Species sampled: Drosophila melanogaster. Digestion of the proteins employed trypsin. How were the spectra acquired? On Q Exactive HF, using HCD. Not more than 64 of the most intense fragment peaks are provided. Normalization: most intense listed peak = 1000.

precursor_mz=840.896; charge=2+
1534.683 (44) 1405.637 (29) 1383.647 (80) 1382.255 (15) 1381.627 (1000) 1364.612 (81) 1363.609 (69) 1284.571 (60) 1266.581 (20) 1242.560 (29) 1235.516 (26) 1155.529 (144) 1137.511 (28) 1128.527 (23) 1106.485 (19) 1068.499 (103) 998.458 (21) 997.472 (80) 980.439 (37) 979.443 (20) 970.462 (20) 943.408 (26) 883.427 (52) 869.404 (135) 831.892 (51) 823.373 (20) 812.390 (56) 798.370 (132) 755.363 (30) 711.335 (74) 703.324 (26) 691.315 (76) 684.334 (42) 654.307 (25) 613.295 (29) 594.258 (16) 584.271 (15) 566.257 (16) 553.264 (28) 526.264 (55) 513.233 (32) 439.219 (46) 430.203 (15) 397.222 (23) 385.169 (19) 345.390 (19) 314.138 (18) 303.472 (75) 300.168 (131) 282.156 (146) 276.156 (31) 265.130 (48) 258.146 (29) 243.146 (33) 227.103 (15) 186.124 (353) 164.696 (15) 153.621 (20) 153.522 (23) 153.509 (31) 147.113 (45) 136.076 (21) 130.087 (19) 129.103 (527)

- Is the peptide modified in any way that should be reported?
  No reportable modification.

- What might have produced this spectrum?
  GGGKPESAQASGTNYEK
Probability correct: 99%

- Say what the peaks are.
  {"y1-H2O": 129.10, "y1-NH3": 130.09, "immonium Y": 136.08, "y1": 147.11, "int GK": 186.12, "int PE": 227.10, "int GGK": 243.15, "y2-H2O": 258.15, "y2": 276.16, "b4-H2O": 282.16, "b4": 300.17, "int PES": 314.14, "int PESA": 385.17, "b5": 397.22, "y3": 439.22, "int PESAQ": 513.23, "b6": 526.26, "y4": 553.26, "int PESAQA": 584.27, "b7": 613.30, "y5": 654.31, "b8": 684.33, "y13++": 691.32, "b15++": 703.32, "y6": 711.34, "y14++": 755.36, "y7": 798.37, "b9": 812.39, "precursor-H2O++": 831.89, "y8": 869.40, "b10": 883.43, "b11": 970.46, "y9-H2O": 979.44, "y9-NH3": 980.44, "y9": 997.47, "y10": 1068.50, "b13": 1128.53, "y11-H2O": 1137.51, "y11": 1155.53, "b14": 1242.56, "y12": 1284.57, "y13-H2O": 1363.61, "y13-NH3": 1364.61, "y13": 1381.63, "b15": 1405.64, "b16": 1534.68}

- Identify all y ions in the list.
  y1, y2, y3, y4, y5, y6, y7, y8, y9, y10, y11, y12, y13 and y14.

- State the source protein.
  Alanine--tRNA ligase, cytoplasmic (AlaRS, Q9VLM8), residues 933 to 949.

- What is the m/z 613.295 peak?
  That peak, m/z 613.295, is b7: the first 7 residues (GGGKPES), charge 1+.